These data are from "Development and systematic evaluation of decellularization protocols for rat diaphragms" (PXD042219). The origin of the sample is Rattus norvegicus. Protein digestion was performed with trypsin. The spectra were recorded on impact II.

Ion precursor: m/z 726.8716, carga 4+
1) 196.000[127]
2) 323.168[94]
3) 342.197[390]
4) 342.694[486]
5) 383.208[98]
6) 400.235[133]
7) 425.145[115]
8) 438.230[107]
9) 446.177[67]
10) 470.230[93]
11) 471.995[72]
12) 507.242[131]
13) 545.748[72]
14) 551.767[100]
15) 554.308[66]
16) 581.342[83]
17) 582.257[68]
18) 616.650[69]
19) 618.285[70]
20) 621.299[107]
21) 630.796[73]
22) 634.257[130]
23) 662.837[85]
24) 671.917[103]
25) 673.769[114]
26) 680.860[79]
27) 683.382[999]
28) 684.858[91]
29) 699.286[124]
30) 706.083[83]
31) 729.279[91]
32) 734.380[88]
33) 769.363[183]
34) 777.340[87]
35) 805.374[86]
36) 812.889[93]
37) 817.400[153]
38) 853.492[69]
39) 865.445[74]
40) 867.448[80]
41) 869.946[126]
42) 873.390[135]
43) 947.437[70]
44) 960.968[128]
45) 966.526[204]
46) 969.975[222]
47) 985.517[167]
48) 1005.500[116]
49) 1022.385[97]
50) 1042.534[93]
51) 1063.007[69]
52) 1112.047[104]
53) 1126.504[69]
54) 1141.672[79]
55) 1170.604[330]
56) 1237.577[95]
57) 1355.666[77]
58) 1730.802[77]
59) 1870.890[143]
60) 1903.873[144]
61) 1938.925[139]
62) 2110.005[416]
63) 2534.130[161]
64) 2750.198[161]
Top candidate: GPAGPIGPP[Oxidation]GPAGQPGDKGEGGAP[Oxidation]GLP[Oxidation]GIAGPR
P(correct): 30%
Other candidates: none found
Precursor neutral mass: 2903.457 Da
Ion assignments:
683.382 → y7
342.197 → y7^2+
1170.604 → b14
969.975 → b23^2+
966.526 → y10
985.517 → b12
1938.925 → b23
400.235 → y4
960.968 → b23-18^2+
383.208 → y4-17
1042.534 → b13
853.492 → y9